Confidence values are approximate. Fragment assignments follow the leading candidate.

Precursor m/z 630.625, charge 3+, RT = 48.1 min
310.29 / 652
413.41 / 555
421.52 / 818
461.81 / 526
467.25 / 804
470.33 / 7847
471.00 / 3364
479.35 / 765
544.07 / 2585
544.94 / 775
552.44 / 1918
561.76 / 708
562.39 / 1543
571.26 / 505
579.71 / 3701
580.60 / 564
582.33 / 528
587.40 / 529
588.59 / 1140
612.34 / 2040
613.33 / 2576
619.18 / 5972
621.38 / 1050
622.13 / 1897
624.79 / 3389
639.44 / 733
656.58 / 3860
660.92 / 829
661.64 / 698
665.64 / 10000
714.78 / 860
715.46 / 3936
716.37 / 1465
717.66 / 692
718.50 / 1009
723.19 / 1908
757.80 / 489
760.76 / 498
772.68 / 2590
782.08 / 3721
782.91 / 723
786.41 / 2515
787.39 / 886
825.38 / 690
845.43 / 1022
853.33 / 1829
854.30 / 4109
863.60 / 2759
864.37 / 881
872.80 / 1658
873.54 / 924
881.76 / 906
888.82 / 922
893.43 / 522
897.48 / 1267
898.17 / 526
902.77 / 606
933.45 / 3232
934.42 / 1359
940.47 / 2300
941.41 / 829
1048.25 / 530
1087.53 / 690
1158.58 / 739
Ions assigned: 310.29 y2+ | 467.25 y7++ | 470.33 b8-H2O++ | 479.35 b8++ | 544.07 b9-H2O++ or y12-H2O+++ | 552.44 y4+ | 588.59 b10++ | 624.79 p-H2O+++ | 639.44 b6-NH3+ | 656.58 b6+ | 660.92 b11-H2O++ | 715.46 y5+ | 716.37 y5+ iso1 | 760.76 y11++ | 782.08 b13-H2O++ | 786.41 y6+ | 787.39 y6+ iso1 | 853.33 y13++ | 863.60 b14-H2O++ | 872.80 b14++ or y14-H2O++ | 881.76 y14++ | 933.45 y7+ | 934.42 y7+ iso1 | 1087.53 b9-NH3+ | 1158.58 b10-NH3+
Shortlist:
#1 QGGQREWDFAYNQYK (0.99)
Chemical formula: C85H116N24O26; Explained intensity: 45%; Bond coverage: 9 of 14; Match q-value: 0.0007; Precursor neutral mass: 1888.853 Da; Residues the ladder does not order: G3-Q4, R5-E6, W7-D8, N12-Q13, Y14-K15

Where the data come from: The biological source of the sample is Magallana gigas. Recorded for this sample: material: gill mitochondria. Digestion of the proteins employed trypsin. The peptide ions were fragmented by CID. Fragments were measured at unit resolution, so match them within 0.5 m/z.